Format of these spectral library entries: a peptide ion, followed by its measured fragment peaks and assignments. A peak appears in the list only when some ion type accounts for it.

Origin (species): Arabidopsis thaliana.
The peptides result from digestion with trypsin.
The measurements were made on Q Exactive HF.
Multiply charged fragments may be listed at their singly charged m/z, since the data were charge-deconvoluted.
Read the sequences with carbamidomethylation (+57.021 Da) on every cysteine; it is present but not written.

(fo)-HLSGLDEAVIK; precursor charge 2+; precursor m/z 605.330
84.081; 65 (imm(K-NH3))
86.097; 446 (imm(L/I))
110.072; 199 (imm(H))
129.102; 156 (y1-H2O)
130.087; 96 (y1-NH3)
138.066; 58 (a1)
147.113; 242 (y1)
166.061; 1000 (b1)
171.113; 26 (internal GL)
185.165; 57 (internal VI-CO)
213.160; 28 (internal VI)
242.186; 31 (y2-H2O)
251.150; 241 (a2)
260.196; 237 (y2)
261.134; 35 (b2-H2O)
279.145; 432 (b2)
316.116; 27 (internal DEA)
338.182; 27 (a3)
348.165; 114 (b3-H2O)
359.266; 54 (y3)
366.177; 130 (b3)
405.189; 58 (b4-H2O)
415.183; 28 (internal GLDE)
423.199; 53 (b4)
426.199; 30 (b8++)
430.307; 51 (y4)
536.285; 42 (b5)
559.348; 70 (y5)
651.311; 56 (b6)
674.375; 66 (y6)
780.352; 81 (b7)
787.451; 30 (y7)
823.395; 14 (a8)
844.481; 217 (y8)
851.389; 212 (b8)
922.462; 43 (a9)
931.510; 462 (y9)
950.457; 154 (b9)
1044.593; 112 (y10)
1209.651; 549 (p)
How sure: good

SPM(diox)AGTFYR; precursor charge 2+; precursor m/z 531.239
120.081; 15 (imm(F))
136.075; 14 (imm(Y))
157.097; 230 (a2)
175.119; 67 (y1)
185.092; 148 (b2)
207.080; 53 (internal M(diox)A-CO)
233.095; 56 (internal PM(diox)-CO)
235.075; 33 (internal M(diox)A)
261.090; 141 (internal PM(diox))
321.156; 15 (y2-NH3)
330.111; 46 (b3-H2O)
332.127; 41 (internal PM(diox)A)
338.182; 31 (y2)
348.122; 152 (b3)
391.164; 19 (a4)
419.160; 35 (b4)
478.717; 37 (y8-H2O++)
485.250; 39 (y3)
586.301; 49 (y4)
643.320; 286 (y5)
714.356; 382 (y6)
877.387; 409 (y7)
974.439; 1000 (y8)
How sure: good

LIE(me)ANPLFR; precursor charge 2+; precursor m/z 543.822
86.097; 1000 (imm(L/I))
87.056; 15 (imm(N))
120.081; 81 (imm(F))
175.119; 117 (y1)
199.180; 756 (a2)
227.175; 254 (b2)
229.156; 42 (internal IE(me)-CO)
257.149; 50 (internal IE(me))
266.664; 25 (y4++)
311.135; 40 (internal E(me)AN-H2O)
322.187; 43 (y2)
329.146; 13 (internal E(me)AN)
370.233; 50 (b3)
435.269; 12 (y3)
515.296; 13 (y4-NH3)
532.325; 238 (y4)
646.367; 145 (y5)
717.404; 310 (y6)
842.450; 89 (y7-H2O)
860.462; 827 (y7)
973.538; 50 (y8)
How sure: good